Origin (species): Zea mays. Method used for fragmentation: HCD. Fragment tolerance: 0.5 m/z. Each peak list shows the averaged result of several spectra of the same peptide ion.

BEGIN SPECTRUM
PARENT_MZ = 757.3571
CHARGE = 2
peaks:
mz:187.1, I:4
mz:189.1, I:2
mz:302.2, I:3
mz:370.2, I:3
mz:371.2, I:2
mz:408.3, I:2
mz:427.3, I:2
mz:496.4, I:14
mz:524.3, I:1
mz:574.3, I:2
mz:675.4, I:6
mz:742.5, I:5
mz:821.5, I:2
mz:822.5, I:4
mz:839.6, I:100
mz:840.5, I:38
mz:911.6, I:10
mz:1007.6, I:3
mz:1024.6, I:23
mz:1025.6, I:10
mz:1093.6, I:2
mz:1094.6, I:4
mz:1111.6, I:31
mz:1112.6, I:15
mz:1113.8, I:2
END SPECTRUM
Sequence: TDWSNAPFVASYR (90%)
Molecular formula: C69H96N18O21
Calculated monoisotopic mass: 1512.6997 Da
Explained intensity: 90%
Identified fragments:
839.6	y7+
840.5	y7+ isotope
1111.6	y10+
1024.6	y9+
1112.6	y10+ isotope
496.4	y4+
1025.6	y9+ isotope
675.4	b6+
742.5	y6+
822.5	y7-NH3+
1094.6	y10-NH3+
1007.6	y9-NH3+
189.1	a2+
821.5	y7-H2O+
408.3	y3-NH3+
1093.6	y10-H2O+